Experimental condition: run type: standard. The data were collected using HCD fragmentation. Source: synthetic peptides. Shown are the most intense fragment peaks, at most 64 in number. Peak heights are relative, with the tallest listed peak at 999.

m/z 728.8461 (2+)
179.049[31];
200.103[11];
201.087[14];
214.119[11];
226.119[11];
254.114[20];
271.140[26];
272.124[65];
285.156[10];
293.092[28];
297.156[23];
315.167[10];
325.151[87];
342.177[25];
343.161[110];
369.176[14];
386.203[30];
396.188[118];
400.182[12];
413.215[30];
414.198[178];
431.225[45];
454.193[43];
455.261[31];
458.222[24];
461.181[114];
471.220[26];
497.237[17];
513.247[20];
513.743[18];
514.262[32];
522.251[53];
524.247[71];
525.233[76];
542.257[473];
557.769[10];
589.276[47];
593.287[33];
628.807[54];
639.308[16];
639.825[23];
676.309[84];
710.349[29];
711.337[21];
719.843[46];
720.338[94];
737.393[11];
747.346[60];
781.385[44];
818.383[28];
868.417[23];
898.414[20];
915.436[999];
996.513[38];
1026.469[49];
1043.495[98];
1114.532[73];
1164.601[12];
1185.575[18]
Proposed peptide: EAAAAQPAASKPANC[+57.0215], almost certain
Modified residues: carbamidomethylation on C15
Molecular formula: C59H97N19O22S
Theoretical neutral mass: 1455.6776 Da
Error: +0.0 ppm
Backbone bonds with an ion: 12 of 14
Observed mass: 1455.678 Da
Fragment matches: 179.049: y1 | 293.092: y2 | 461.181: y4 | 589.276: y5 | 676.309: y6 | 747.346: y7 | 818.383: y8 | 915.436: y9 | 458.222: y9^2 | 1043.495: y10 | 522.251: y10^2 | 1114.532: y11 | 557.769: y11^2 | 1185.575: y12 | 593.287: y12^2 | 628.807: y13^2 | 201.087: b2 | 272.124: b3 | 343.161: b4 | 414.198: b5 | 542.257: b6 | 639.308: b7 | 710.349: b8 | 781.385: b9 | 868.417: b10 | 996.513: b11 | 1164.601: b13 | 639.825: b14^2 | 898.414: y9-NH3 | 1026.469: y10-NH3 | 513.247: y10-H2O^2 | 513.743: y10-NH3^2 | 254.114: b3-H2O | 325.151: b4-H2O | 396.188: b5-H2O | 524.247: b6-H2O | 525.233: b6-NH3 | 315.167: a4 | 386.203: a5 | 514.262: a6 | 719.843: precursor-H2O^2 | 720.338: precursor-NH3^2 | 200.103: int AQ | 214.119: int AAA | 226.119: int QP | 271.140: int AAQ | 285.156: int AAAA | 297.156: int AQP | 342.177: int AAAQ | 455.261: int PAASK